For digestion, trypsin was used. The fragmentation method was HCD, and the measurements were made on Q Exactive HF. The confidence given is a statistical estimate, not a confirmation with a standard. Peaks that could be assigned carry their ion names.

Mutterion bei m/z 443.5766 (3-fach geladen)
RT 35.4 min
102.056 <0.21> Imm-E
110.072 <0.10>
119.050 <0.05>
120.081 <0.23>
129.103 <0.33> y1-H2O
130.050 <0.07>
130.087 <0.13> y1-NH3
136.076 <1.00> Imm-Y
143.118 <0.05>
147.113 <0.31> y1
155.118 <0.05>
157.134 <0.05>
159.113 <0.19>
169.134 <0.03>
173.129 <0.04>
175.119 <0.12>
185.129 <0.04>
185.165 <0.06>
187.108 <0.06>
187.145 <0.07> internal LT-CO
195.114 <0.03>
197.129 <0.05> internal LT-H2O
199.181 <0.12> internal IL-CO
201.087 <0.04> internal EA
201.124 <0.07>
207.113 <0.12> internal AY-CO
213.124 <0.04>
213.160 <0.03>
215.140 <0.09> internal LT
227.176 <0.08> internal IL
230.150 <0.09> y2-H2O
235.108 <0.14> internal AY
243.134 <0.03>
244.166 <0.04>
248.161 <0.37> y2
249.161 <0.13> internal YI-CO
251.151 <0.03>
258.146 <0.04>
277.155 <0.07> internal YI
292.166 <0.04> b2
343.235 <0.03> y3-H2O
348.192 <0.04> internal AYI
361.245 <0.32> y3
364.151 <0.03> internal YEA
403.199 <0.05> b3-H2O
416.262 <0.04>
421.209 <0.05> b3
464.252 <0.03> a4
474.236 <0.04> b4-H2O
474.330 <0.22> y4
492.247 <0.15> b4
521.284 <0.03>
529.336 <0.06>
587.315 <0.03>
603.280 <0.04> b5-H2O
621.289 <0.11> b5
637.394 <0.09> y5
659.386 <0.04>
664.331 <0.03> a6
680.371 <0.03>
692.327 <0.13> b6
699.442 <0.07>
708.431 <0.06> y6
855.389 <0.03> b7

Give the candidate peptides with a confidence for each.
KYEAEAYILTK (0.99)

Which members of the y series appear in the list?
y1, y2, y3, y4, y5 and y6.

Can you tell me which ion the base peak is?
The annotation at m/z 136.076 is Imm-Y, which stands for the immonium ion of tyrosine.

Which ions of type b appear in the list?
b2, b3, b4, b5, b6 and b7.

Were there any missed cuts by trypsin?
After K1; 1 in total.